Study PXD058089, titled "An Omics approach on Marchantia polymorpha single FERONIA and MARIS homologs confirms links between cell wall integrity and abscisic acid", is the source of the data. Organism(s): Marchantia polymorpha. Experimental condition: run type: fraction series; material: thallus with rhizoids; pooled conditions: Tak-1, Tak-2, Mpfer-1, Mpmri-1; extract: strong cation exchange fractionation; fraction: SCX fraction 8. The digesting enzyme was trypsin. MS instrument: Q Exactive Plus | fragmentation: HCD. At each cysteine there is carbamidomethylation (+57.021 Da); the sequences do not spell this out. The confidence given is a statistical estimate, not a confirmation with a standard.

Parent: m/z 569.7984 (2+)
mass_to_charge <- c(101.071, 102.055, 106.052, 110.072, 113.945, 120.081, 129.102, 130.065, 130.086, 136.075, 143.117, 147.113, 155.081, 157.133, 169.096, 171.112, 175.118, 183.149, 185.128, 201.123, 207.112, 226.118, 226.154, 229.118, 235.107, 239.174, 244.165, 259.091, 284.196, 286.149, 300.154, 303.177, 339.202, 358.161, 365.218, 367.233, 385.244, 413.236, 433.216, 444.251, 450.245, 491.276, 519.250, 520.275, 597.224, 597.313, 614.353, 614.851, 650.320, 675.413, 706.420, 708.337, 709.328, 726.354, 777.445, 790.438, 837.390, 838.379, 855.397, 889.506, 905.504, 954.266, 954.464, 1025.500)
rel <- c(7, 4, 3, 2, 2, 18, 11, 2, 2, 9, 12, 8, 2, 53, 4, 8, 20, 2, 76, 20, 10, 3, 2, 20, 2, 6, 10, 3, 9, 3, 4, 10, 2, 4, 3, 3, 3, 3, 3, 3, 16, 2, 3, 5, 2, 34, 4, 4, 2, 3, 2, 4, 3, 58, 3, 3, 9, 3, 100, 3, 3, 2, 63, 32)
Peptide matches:
1. LAVEEFFQR | 0.99
Modifications: none | Elemental formula: C53H79N13O15 | Intensity explained: 81% | Backbone bonds with an ion: 8 of 8 | Protein match: Nucleoporin Nup133/Nup155-like N-terminal domain-containing protein (AXG93_4031s1120, A0A176WFD6) | Position in protein: 576-584 | Protein's organism: Marchantia polymorpha | Observed mass: 1137.582 Da | Order not shown by the fragments: none
Ion assignments: 101.071: immonium Q; 102.055: immonium E; 120.081: immonium F; 143.117: int AV-CO; 157.133: a2+; 171.112: int AV; 175.118: y1+; 185.128: b2+; 201.123: int VE-CO; 229.118: int VE; 259.091: int EE; 284.196: b3+; 286.149: y2-NH3+; 300.154: int AVE; 303.177: y2+; 358.161: int VEE; 385.244: a4+; 413.236: b4+; 433.216: y3-NH3+; 450.245: y3+; 597.313: y4+; 708.337: y5-H2O+; 709.328: y5-NH3+; 726.354: y5+; 837.390: y6-H2O+; 855.397: y6+; 954.464: y7+; 1025.500: y8+